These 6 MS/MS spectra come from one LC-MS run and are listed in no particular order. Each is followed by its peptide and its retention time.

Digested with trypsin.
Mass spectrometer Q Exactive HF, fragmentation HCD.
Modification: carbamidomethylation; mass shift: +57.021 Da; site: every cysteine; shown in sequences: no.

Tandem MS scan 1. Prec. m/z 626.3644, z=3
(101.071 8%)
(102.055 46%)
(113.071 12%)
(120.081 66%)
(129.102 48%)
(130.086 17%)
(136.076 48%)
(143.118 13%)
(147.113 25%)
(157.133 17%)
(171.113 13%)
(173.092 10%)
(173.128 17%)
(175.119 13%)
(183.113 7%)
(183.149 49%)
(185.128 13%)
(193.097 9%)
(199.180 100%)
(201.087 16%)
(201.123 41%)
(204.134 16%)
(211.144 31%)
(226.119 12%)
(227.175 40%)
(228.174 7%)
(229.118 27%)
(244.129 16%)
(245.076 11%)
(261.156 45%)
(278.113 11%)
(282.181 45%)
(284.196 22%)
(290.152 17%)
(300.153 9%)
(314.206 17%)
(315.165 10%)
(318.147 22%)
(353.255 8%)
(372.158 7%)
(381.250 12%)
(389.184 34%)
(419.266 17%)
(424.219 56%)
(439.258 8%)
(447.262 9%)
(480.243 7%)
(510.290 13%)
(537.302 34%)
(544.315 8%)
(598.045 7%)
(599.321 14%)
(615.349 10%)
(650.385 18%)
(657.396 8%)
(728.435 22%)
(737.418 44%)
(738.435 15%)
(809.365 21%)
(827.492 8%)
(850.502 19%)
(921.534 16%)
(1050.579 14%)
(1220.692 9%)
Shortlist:
1. LIGYPIAVEALSLIYNK [99%]
What each peak is:
(101.071 8%) "?"
(102.055 46%) "immonium E"
(113.071 12%) "?"
(120.081 66%) "?"
(129.102 48%) "y1-H2O"
(130.086 17%) "y1-NH3"
(136.076 48%) "immonium Y"
(143.118 13%) "int. IG-CO"
(147.113 25%) "y1"
(157.133 17%) "int. IA-CO"
(171.113 13%) "int. IG"
(173.092 10%) "int. EA-CO"
(173.128 17%) "int. LS-CO"
(175.119 13%) "?"
(183.113 7%) "int. LS-H2O"
(183.149 49%) "int. PI-CO"
(185.128 13%) "int. IA"
(193.097 9%) "?"
(199.180 100%) "a2"
(201.087 16%) "int. EA"
(201.123 41%) "int. LS"
(204.134 16%) "?"
(211.144 31%) "int. PI"
(226.119 12%) "?"
(227.175 40%) "b2"
(228.174 7%) "?"
(229.118 27%) "int. VE"
(244.129 16%) "y2-NH3"
(245.076 11%) "?"
(261.156 45%) "y2"
(278.113 11%) "int. YN"
(282.181 45%) "int. PIA"
(284.196 22%) "b3"
(290.152 17%) "?"
(300.153 9%) "int. AVE"
(314.206 17%) "int. LSL"
(315.165 10%) "?"
(318.147 22%) "int. GYP"
(353.255 8%) "?"
(372.158 7%) "?"
(381.250 12%) "int. PIAV"
(389.184 34%) "?"
(419.266 17%) "a4"
(424.219 56%) "y3"
(439.258 8%) "?"
(447.262 9%) "b4"
(480.243 7%) "?"
(510.290 13%) "int. PIAVE"
(537.302 34%) "y4"
(544.315 8%) "b5"
(598.045 7%) "?"
(599.321 14%) "?"
(615.349 10%) "?"
(650.385 18%) "y5"
(657.396 8%) "b6"
(728.435 22%) "b7"
(737.418 44%) "y6"
(738.435 15%) "?"
(809.365 21%) "?"
(827.492 8%) "?"
(850.502 19%) "y7"
(921.534 16%) "y8"
(1050.579 14%) "y9"
(1220.692 9%) "y11"
RT (min): 28.8

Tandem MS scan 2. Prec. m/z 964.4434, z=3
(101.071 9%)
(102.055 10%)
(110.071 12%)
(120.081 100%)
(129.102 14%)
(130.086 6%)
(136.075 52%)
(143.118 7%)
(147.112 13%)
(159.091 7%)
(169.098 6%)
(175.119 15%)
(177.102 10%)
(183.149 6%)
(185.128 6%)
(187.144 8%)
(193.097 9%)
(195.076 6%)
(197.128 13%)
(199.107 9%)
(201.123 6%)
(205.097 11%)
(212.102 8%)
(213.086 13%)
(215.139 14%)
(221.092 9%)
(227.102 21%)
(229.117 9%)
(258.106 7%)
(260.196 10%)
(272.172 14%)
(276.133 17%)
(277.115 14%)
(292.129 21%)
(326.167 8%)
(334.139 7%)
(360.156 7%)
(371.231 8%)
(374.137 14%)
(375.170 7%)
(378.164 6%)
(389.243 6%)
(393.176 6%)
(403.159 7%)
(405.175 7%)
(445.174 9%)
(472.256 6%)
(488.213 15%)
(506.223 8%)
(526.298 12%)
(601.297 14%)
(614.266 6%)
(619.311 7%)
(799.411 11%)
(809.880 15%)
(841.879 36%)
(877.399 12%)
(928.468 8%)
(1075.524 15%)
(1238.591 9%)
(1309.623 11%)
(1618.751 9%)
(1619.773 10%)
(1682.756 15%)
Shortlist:
1. AGFETLVEAGYAPEM[+15.9949]AYFECLHELK [99%]
What each peak is:
(101.071 9%) "a2"
(102.055 10%) "immonium E"
(110.071 12%) "immonium H"
(120.081 100%) "immonium F"
(129.102 14%) "y1-H2O"
(130.086 6%) "y1-NH3"
(136.075 52%) "immonium Y"
(143.118 7%) "?"
(147.112 13%) "y1"
(159.091 7%) "?"
(169.098 6%) "int. AP"
(175.119 15%) "?"
(177.102 10%) "int. GF-CO"
(183.149 6%) "?"
(185.128 6%) "?"
(187.144 8%) "int. TL-CO"
(193.097 9%) "int. GY-CO"
(195.076 6%) "?"
(197.128 13%) "int. TL-H2O"
(199.107 9%) "int. PE-CO"
(201.123 6%) "int. VE-CO"
(205.097 11%) "int. GF"
(212.102 8%) "?"
(213.086 13%) "?"
(215.139 14%) "int. TL"
(221.092 9%) "int. GY"
(227.102 21%) "int. PE"
(229.117 9%) "int. VE"
(258.106 7%) "int. EAG"
(260.196 10%) "y2"
(272.172 14%) "?"
(276.133 17%) "b3"
(277.115 14%) "int. FE"
(292.129 21%) "int. AGY"
(326.167 8%) "?"
(334.139 7%) "int. GFE"
(360.156 7%) "int. FET-H2O"
(371.231 8%) "y3-H2O"
(374.137 14%) "int. PEM[+15.9949]"
(375.170 7%) "?"
(378.164 6%) "int. FET"
(389.243 6%) "y3"
(393.176 6%) "?"
(403.159 7%) "?"
(405.175 7%) "b4"
(445.174 9%) "int. APEM[+15.9949]"
(472.256 6%) "?"
(488.213 15%) "b5-H2O"
(506.223 8%) "b5"
(526.298 12%) "y4"
(601.297 14%) "b6-H2O"
(614.266 6%) "?"
(619.311 7%) "b6"
(799.411 11%) "y6"
(809.880 15%) "y13-CH4SO++"
(841.879 36%) "y13++"
(877.399 12%) "y14++"
(928.468 8%) "?"
(1075.524 15%) "y8"
(1238.591 9%) "y9"
(1309.623 11%) "y10"
(1618.751 9%) "y13-CH4SO"
(1619.773 10%) "?"
(1682.756 15%) "y13"
RT (min): 25.4

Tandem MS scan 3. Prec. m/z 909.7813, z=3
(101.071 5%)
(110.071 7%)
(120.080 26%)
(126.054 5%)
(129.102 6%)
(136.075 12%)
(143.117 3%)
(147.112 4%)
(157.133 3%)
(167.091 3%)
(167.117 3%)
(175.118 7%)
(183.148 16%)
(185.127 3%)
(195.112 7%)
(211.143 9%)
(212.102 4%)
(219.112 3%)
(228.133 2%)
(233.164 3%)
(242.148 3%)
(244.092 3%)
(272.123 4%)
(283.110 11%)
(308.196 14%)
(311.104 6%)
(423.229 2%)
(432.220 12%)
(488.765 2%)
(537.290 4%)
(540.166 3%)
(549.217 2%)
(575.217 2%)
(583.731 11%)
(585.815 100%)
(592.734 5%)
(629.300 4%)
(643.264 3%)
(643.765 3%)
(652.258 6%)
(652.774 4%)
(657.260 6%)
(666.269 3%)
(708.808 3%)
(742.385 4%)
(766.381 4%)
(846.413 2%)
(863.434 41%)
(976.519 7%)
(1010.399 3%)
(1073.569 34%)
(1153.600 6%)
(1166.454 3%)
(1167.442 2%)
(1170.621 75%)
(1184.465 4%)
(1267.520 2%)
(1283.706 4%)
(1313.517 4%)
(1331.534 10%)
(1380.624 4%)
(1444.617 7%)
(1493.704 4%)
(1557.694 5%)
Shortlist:
1. M[+15.9949]YNDYLGHSSFILPPLPNTQFTR [99%]
What each peak is:
(101.071 5%) "immonium Q"
(110.071 7%) "immonium H"
(120.080 26%) "immonium F"
(126.054 5%) "?"
(129.102 6%) "?"
(136.075 12%) "immonium Y"
(143.117 3%) "?"
(147.112 4%) "?"
(157.133 3%) "?"
(167.091 3%) "?"
(167.117 3%) "int. PP-CO"
(175.118 7%) "y1"
(183.148 16%) "int. LP-CO"
(185.127 3%) "?"
(195.112 7%) "int. PP"
(211.143 9%) "int. LP"
(212.102 4%) "int. PN"
(219.112 3%) "?"
(228.133 2%) "?"
(233.164 3%) "?"
(242.148 3%) "?"
(244.092 3%) "?"
(272.123 4%) "?"
(283.110 11%) "a2"
(308.196 14%) "int. LPP"
(311.104 6%) "b2"
(423.229 2%) "y3"
(432.220 12%) "y7++"
(488.765 2%) "y8++"
(537.290 4%) "y9++"
(540.166 3%) "?"
(549.217 2%) "b9++"
(575.217 2%) "?"
(583.731 11%) "b10-H2O++"
(585.815 100%) "y10++"
(592.734 5%) "b10++"
(629.300 4%) "?"
(643.264 3%) "?"
(643.765 3%) "?"
(652.258 6%) "?"
(652.774 4%) "?"
(657.260 6%) "b11-H2O++"
(666.269 3%) "b11++"
(708.808 3%) "?"
(742.385 4%) "?"
(766.381 4%) "y6"
(846.413 2%) "y7-NH3"
(863.434 41%) "y7"
(976.519 7%) "y8"
(1010.399 3%) "b8"
(1073.569 34%) "y9"
(1153.600 6%) "y10-NH3"
(1166.454 3%) "b10-H2O"
(1167.442 2%) "b10-NH3"
(1170.621 75%) "y10"
(1184.465 4%) "b10"
(1267.520 2%) "?"
(1283.706 4%) "y11"
(1313.517 4%) "b11-H2O"
(1331.534 10%) "b11"
(1380.624 4%) "b12-CH4SO"
(1444.617 7%) "b12"
(1493.704 4%) "b13-CH4SO"
(1557.694 5%) "b13"
RT (min): 23.0

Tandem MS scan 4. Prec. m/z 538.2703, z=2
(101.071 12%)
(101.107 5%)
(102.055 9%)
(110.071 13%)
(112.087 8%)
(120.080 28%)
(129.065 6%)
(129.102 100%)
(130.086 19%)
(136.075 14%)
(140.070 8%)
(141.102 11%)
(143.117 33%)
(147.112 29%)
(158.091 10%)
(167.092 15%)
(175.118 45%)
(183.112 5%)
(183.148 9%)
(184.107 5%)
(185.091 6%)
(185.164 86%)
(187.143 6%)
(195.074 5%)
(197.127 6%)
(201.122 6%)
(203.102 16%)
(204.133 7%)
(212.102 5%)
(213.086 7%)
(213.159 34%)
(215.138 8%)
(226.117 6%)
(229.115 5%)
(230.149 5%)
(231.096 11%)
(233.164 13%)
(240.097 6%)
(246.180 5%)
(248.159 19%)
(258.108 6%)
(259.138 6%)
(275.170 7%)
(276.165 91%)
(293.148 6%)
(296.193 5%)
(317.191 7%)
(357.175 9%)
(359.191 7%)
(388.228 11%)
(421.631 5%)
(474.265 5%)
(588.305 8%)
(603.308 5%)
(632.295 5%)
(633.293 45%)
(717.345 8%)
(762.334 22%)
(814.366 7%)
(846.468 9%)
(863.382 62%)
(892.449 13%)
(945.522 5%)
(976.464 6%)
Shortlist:
1. VLTEGNADTR [99%]
What each peak is:
(101.071 12%) "?"
(101.107 5%) "?"
(102.055 9%) "immonium E"
(110.071 13%) "?"
(112.087 8%) "immonium R-NH3"
(120.080 28%) "?"
(129.065 6%) "?"
(129.102 100%) "?"
(130.086 19%) "?"
(136.075 14%) "?"
(140.070 8%) "?"
(141.102 11%) "?"
(143.117 33%) "?"
(147.112 29%) "?"
(158.091 10%) "y1-NH3"
(167.092 15%) "?"
(175.118 45%) "y1"
(183.112 5%) "?"
(183.148 9%) "?"
(184.107 5%) "?"
(185.091 6%) "?"
(185.164 86%) "a2"
(187.143 6%) "int. LT-CO"
(195.074 5%) "?"
(197.127 6%) "int. LT-H2O"
(201.122 6%) "?"
(203.102 16%) "int. TE-CO"
(204.133 7%) "?"
(212.102 5%) "?"
(213.086 7%) "int. TE-H2O"
(213.159 34%) "b2"
(215.138 8%) "int. LT"
(226.117 6%) "?"
(229.115 5%) "?"
(230.149 5%) "?"
(231.096 11%) "int. TE"
(233.164 13%) "?"
(240.097 6%) "?"
(246.180 5%) "?"
(248.159 19%) "?"
(258.108 6%) "?"
(259.138 6%) "y2-NH3"
(275.170 7%) "?"
(276.165 91%) "y2"
(293.148 6%) "?"
(296.193 5%) "b3-H2O"
(317.191 7%) "?"
(357.175 9%) "?"
(359.191 7%) "?"
(388.228 11%) "?"
(421.631 5%) "?"
(474.265 5%) "?"
(588.305 8%) "?"
(603.308 5%) "?"
(632.295 5%) "?"
(633.293 45%) "y6"
(717.345 8%) "?"
(762.334 22%) "y7"
(814.366 7%) "?"
(846.468 9%) "?"
(863.382 62%) "y8"
(892.449 13%) "?"
(945.522 5%) "?"
(976.464 6%) "y9"
RT (min): 9.2

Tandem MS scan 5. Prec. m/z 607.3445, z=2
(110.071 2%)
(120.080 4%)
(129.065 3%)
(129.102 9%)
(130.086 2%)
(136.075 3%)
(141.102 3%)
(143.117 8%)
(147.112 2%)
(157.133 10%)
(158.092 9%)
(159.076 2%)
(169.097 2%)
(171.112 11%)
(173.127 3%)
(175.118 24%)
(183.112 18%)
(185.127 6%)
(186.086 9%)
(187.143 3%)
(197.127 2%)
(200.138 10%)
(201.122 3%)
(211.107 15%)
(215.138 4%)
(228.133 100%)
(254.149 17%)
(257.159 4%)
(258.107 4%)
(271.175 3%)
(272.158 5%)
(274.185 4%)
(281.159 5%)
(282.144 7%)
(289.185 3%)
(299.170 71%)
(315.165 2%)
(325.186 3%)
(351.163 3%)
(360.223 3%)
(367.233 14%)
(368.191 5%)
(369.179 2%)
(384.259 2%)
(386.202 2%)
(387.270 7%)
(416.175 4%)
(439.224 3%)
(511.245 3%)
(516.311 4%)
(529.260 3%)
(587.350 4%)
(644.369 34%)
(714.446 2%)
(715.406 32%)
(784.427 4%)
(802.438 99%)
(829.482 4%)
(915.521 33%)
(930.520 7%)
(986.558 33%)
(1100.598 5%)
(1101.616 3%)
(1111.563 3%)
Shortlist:
1. LNALSAGAEIVR [99%]
What each peak is:
(110.071 2%) "?"
(120.080 4%) "?"
(129.065 3%) "int. AG"
(129.102 9%) "?"
(130.086 2%) "?"
(136.075 3%) "?"
(141.102 3%) "?"
(143.117 8%) "?"
(147.112 2%) "?"
(157.133 10%) "int. AL-CO"
(158.092 9%) "y1-NH3"
(159.076 2%) "int. SA"
(169.097 2%) "?"
(171.112 11%) "?"
(173.127 3%) "int. LS-CO"
(175.118 24%) "y1"
(183.112 18%) "int. LS-H2O"
(185.127 6%) "int. AL"
(186.086 9%) "int. NA"
(187.143 3%) "?"
(197.127 2%) "?"
(200.138 10%) "a2"
(201.122 3%) "int. LS"
(211.107 15%) "b2-NH3"
(215.138 4%) "?"
(228.133 100%) "b2"
(254.149 17%) "int. ALS-H2O"
(257.159 4%) "y2-NH3"
(258.107 4%) "int. GAE"
(271.175 3%) "a3"
(272.158 5%) "int. ALS"
(274.185 4%) "y2"
(281.159 5%) "b3-H2O"
(282.144 7%) "b3-NH3"
(289.185 3%) "?"
(299.170 71%) "b3"
(315.165 2%) "?"
(325.186 3%) "?"
(351.163 3%) "?"
(360.223 3%) "?"
(367.233 14%) "?"
(368.191 5%) "?"
(369.179 2%) "?"
(384.259 2%) "?"
(386.202 2%) "int. NALS"
(387.270 7%) "y3"
(416.175 4%) "?"
(439.224 3%) "?"
(511.245 3%) "?"
(516.311 4%) "y4"
(529.260 3%) "?"
(587.350 4%) "y5"
(644.369 34%) "y6"
(714.446 2%) "?"
(715.406 32%) "y7"
(784.427 4%) "y8-H2O"
(802.438 99%) "y8"
(829.482 4%) "?"
(915.521 33%) "y9"
(930.520 7%) "?"
(986.558 33%) "y10"
(1100.598 5%) "y11"
(1101.616 3%) "?"
(1111.563 3%) "?"
RT (min): 17.1

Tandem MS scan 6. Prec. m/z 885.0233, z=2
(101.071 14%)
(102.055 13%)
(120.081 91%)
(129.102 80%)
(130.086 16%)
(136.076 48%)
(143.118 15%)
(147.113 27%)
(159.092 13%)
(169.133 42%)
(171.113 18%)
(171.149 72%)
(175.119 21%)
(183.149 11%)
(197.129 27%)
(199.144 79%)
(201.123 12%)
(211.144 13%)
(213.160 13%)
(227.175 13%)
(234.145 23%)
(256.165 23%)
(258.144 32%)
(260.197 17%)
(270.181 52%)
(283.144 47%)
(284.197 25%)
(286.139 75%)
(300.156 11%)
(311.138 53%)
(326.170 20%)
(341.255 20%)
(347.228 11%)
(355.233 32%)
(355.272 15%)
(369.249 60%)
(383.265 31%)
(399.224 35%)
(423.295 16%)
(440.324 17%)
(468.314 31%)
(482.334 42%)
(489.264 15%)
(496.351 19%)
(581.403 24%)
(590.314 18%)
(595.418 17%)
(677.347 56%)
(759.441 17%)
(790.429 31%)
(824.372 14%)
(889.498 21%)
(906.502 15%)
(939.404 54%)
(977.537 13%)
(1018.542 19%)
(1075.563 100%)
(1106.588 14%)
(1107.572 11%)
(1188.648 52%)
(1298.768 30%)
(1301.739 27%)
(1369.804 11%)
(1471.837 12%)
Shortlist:
1. VVVGLLLGEVISTNDLK [99%]
What each peak is:
(101.071 14%) "?"
(102.055 13%) "immonium E"
(120.081 91%) "?"
(129.102 80%) "y1-H2O"
(130.086 16%) "y1-NH3"
(136.076 48%) "?"
(143.118 15%) "?"
(147.113 27%) "y1"
(159.092 13%) "?"
(169.133 42%) "?"
(171.113 18%) "?"
(171.149 72%) "a2"
(175.119 21%) "?"
(183.149 11%) "?"
(197.129 27%) "?"
(199.144 79%) "b2"
(201.123 12%) "?"
(211.144 13%) "?"
(213.160 13%) "?"
(227.175 13%) "?"
(234.145 23%) "?"
(256.165 23%) "int. VVG"
(258.144 32%) "?"
(260.197 17%) "y2"
(270.181 52%) "int. VGL"
(283.144 47%) "?"
(284.197 25%) "int. GLL"
(286.139 75%) "int. GEV"
(300.156 11%) "int. LGE"
(311.138 53%) "?"
(326.170 20%) "?"
(341.255 20%) "?"
(347.228 11%) "?"
(355.233 32%) "b4"
(355.272 15%) "?"
(369.249 60%) "int. VVGL"
(383.265 31%) "int. VGLL"
(399.224 35%) "int. LGEV"
(423.295 16%) "?"
(440.324 17%) "a5"
(468.314 31%) "b5"
(482.334 42%) "?"
(489.264 15%) "y4"
(496.351 19%) "?"
(581.403 24%) "b6"
(590.314 18%) "y5"
(595.418 17%) "?"
(677.347 56%) "y6"
(759.441 17%) "?"
(790.429 31%) "y7"
(824.372 14%) "?"
(889.498 21%) "y8"
(906.502 15%) "?"
(939.404 54%) "?"
(977.537 13%) "?"
(1018.542 19%) "y9"
(1075.563 100%) "y10"
(1106.588 14%) "?"
(1107.572 11%) "?"
(1188.648 52%) "y11"
(1298.768 30%) "?"
(1301.739 27%) "y12"
(1369.804 11%) "?"
(1471.837 12%) "y14"
RT (min): 27.0